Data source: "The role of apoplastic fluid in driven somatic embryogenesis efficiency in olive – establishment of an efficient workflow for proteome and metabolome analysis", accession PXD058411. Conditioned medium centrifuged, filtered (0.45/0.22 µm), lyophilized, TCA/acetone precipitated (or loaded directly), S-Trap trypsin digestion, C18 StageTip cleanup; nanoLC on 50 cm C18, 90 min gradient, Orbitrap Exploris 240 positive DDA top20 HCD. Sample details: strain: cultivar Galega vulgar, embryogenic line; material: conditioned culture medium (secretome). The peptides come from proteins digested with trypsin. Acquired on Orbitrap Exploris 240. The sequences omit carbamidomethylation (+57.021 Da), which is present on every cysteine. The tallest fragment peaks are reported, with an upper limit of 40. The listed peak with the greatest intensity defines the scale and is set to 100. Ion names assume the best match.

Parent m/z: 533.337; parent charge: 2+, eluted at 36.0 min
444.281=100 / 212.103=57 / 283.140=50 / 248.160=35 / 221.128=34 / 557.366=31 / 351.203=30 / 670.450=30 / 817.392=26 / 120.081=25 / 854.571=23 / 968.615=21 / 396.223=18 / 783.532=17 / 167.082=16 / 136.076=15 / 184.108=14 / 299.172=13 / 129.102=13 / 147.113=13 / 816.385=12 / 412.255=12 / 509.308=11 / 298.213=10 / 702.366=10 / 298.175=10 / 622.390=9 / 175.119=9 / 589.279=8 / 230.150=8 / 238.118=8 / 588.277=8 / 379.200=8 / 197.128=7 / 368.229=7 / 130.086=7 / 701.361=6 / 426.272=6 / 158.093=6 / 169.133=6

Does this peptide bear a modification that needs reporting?
No, there is none to report.

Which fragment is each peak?
y1 at 147.113 | y2 at 248.160 | y4 at 444.281 | y5 at 557.366 | y6 at 670.450 | y7 at 783.532 | y8 at 854.571 | y9 at 968.615 | b2 at 212.103 | b3 at 283.140 | b4 at 396.223 | b5 at 509.308 | b6 at 622.390 | y1-H2O at 129.102 | y1-NH3 at 130.086 | y2-H2O at 230.150 | y4-H2O at 426.272 | b4-NH3 at 379.200 | a2 at 184.108 | a4 at 368.229 | int(PV-CO) at 169.133 | int(PV) at 197.128 | int(PVT) at 298.175 | int(ALI) at 298.213 | int(NAL) at 299.172 | int(NALI) at 412.255

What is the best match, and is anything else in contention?
#1 PNALILPVTK, 0.99

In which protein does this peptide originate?
Basic 7S globulin-like (OLEA9_A000462, A0A8S0VLB5), residues 30 to 39.